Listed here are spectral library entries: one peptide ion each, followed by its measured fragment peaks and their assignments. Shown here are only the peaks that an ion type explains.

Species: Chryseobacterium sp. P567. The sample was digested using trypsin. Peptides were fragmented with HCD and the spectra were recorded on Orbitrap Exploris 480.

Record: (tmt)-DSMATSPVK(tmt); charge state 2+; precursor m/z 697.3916
230.170 100 tag ion
345.197 40 b1
376.276 83 y1
404.234 9 a2
432.229 29 b2
535.275 17 a3
563.269 37 b3
572.397 79 y3
606.310 11 a4
634.306 41 b4
659.428 40 y4
688.386 37 precursor-H2O++
707.357 8 a5
717.342 7 b5-H2O
735.354 38 b5
760.478 33 y5
794.387 12 a6
804.376 24 b6-H2O
822.385 53 b6
831.512 29 y6
962.557 11 y7
990.512 7 a8
1018.503 21 b8
1049.587 26 y8
Estimated probability: 0.99

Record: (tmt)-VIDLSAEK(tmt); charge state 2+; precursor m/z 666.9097
230.170 100 tag ion
301.244 31 a1
329.239 46 b1
376.276 56 y1
442.323 14 b2
505.319 18 y2
557.350 56 b3
576.351 23 y3
663.388 23 y4
670.434 13 b4
757.466 14 b5
776.471 43 y5
828.505 6 b6
891.499 25 y6
957.547 11 b7
1004.590 30 y7
Estimated probability: 0.99

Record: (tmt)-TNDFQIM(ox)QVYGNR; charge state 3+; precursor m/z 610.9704
120.081 66 immonium F
136.076 18 immonium Y
158.092 3 y1-NH3
175.119 13 y1
230.170 9 tag ion
272.135 5 y2-NH3
276.101 6 internal M(ox)Q
276.133 2 internal FQ
289.161 2 y2
329.157 3 y3-NH3
331.217 3 b1
346.183 14 y3
375.168 3 internal M(ox)QV
389.185 2 internal QIM(ox)
445.260 8 b2
492.219 7 y4-NH3
509.246 39 y4
560.287 100 b3
608.315 20 y5
679.361 4 a4
707.356 33 b4
719.347 13 y6-NH3
736.373 26 y6
807.419 13 a5
819.408 28 y7-CH4SO
835.413 52 b5
883.406 9 y7
931.475 2 b6-NH3
932.491 13 y8-CH4SO
948.497 10 b6
996.493 2 y8
1095.531 2 b7
Estimated probability: 0.99

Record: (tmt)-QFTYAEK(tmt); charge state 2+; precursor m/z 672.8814
230.170 100 tag ion
330.236 13 a1
358.229 30 b1
376.276 35 y1
477.302 3 a2
487.308 3 y2-H2O
505.299 8 b2
576.355 15 y3
606.345 13 b3
663.874 3 precursor-H2O++
664.368 4 precursor-NH3++
739.418 13 y4
741.414 4 a4
751.398 3 b4-H2O
769.407 10 b4
969.479 11 b6
987.532 20 y6
Estimated probability: 0.99

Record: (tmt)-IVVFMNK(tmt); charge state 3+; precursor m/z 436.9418
120.081 100 immonium F
230.170 29 tag ion
246.091 1 internal MN
315.259 8 a1
343.254 29 b1
376.276 27 y1
414.328 6 a2
442.323 72 b2
472.311 2 y2-H2O
473.292 12 y2-NH3
490.319 74 y2
513.396 10 a3
541.391 96 b3
604.333 5 y3-NH3
621.359 27 y3
660.464 8 a4
688.459 36 b4
751.399 2 y4-NH3
768.426 5 y4
819.501 1 b5
Estimated probability: 0.99

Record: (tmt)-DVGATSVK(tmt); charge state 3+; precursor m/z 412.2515
159.113 13 internal SV-CO
161.092 3 internal TS-CO
171.076 5 internal TS-H2O
187.108 2 internal SV
189.087 2 internal TS
230.170 21 tag ion
345.197 14 b1
359.249 2 y1-NH3
376.276 100 y1
416.271 5 a2
444.266 13 b2
473.293 2 a3
475.344 30 y2
501.287 57 b3
544.328 16 a4
562.376 24 y3
572.324 36 b4
655.360 12 b5-H2O
663.424 2 y4
673.371 7 b5
732.409 2 a6
742.393 11 b6-H2O
760.402 4 b6
Estimated probability: 0.99